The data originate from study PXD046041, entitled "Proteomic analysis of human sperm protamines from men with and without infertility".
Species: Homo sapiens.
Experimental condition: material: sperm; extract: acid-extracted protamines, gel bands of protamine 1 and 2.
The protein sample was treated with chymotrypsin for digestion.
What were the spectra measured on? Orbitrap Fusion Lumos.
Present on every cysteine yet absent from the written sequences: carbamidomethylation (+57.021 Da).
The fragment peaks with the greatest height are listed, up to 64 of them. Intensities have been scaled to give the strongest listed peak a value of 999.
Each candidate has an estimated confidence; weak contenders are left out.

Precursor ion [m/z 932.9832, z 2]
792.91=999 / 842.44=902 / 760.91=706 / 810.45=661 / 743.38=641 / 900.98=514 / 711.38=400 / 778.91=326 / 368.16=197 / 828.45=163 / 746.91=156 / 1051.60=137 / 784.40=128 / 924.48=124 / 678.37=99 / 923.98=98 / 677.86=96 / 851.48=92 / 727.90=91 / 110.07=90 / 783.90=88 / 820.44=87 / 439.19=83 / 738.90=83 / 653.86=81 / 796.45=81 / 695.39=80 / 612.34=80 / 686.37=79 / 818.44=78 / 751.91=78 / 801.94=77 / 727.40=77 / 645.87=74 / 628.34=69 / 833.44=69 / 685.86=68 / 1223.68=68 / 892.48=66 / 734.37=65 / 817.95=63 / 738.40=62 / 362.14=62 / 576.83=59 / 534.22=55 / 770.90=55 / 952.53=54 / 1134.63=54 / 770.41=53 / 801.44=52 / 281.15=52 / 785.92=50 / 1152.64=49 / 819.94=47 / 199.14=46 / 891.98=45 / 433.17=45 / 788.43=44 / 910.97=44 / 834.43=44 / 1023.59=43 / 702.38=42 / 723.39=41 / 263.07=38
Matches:
1) TEHAKRKTVTAM(+15.99)DVVY (firm, 99%)
Modified residues: oxidation on M12; Calculated mass: 1863.9513 Da; Mass error: +0.3 ppm; Matched intensity: 55%; Protein match: Histone H4 (H4C1, P62805); Position in protein: 74-89; Species: Homo sapiens; Order taken from the database: T1-H3, K5-R6
Fragment matches: 281.15 [y2], 368.16 [b3], 439.19 [b4], 723.39 [b6], 851.48 [b7], 952.53 [b8], 1051.60 [b9], 1152.64 [b10], 576.83 [b10²⁺], 1223.68 [b11], 612.34 [b11²⁺], 685.86 [b12²⁺], 743.38 [b13²⁺], 792.91 [b14²⁺], 842.44 [b15²⁺], 1134.63 [b10-H2O], 734.37 [b13-H2O²⁺], 783.90 [b14-H2O²⁺], 784.40 [b14-NH3²⁺], 833.44 [b15-H2O²⁺], 695.39 [a6], 900.98 [prec-CH4SO²⁺], 923.98 [prec-H2O²⁺], 924.48 [prec-NH3²⁺], 199.14 [internal VV], 263.07 [internal M(+15.99)D], 362.14 [internal M(+15.99)DV], 433.17 [internal AM(+15.99)DV], 110.07 [H immonium], 686.37 [b12²⁺ M+1]